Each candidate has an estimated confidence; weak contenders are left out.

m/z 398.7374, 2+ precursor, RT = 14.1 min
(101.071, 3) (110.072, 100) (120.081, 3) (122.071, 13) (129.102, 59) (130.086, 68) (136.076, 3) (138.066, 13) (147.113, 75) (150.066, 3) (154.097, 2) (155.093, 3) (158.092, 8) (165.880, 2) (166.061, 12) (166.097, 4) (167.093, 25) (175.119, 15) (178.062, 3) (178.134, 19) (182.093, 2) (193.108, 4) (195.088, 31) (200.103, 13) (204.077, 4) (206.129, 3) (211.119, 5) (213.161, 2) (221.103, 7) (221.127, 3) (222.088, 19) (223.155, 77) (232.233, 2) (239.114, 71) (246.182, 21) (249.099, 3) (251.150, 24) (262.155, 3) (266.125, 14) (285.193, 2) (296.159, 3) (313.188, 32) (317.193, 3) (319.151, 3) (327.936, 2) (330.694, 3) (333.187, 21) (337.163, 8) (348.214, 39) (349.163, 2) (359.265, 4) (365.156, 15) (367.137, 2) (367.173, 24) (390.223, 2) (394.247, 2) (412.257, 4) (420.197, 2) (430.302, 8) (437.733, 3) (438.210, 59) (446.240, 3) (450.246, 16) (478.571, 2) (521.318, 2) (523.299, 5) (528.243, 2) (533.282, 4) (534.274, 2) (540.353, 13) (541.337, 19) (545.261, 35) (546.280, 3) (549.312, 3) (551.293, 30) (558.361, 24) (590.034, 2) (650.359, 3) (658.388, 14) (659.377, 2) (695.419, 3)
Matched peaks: 147.113 y1 +K | 246.182 y2 +V | 359.265 y3 +L | 430.302 y4 +A | 558.361 y5 +Q | 695.419 y6 +H | 348.214 y6²⁺ | 239.114 b2 +TH | 367.173 b3 +Q | 438.210 b4 +A | 551.293 b5 +L | 650.359 b6 +V | 129.102 y1-H2O | 130.086 y1-NH3 | 541.337 y5-NH3 | 221.103 b2-H2O | 349.163 b3-H2O | 420.197 b4-H2O | 533.282 b5-H2O | 211.119 a2 | 523.299 a5 | 390.223 p-NH3²⁺ | 200.103 internal-QA | 213.161 internal-LV | 266.125 internal-HQ | 313.188 internal-QAL | 337.163 internal-HQA | 412.257 internal-QALV | 450.246 internal-HQAL | 101.071 immonium Q | 110.072 immonium H
Best candidate: THQALVK [very high]
Modifications: none; Chemical formula: C35H61N11O10; Calculated monoisotopic mass: 795.4603 Da; Precursor error: -0.1 ppm; Source protein: Septum site-determining protein MinD (minD, A0A1Y0XB38); Stretches of unproven order: none

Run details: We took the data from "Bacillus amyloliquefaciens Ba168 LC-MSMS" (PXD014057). The sample analysed here came from Bacillus amyloliquefaciens. Conditions of this sample: strain: Ba168 (CGMCC 6462); material: culture supernatant proteins; medium: inorganic nitrogen medium (glucose, ammonium sulfate); time: 72 h; extract: ammonium sulfate precipitate, tryptic digest. Protein cleavage by trypsin. The mass spectrometer was Q Exactive.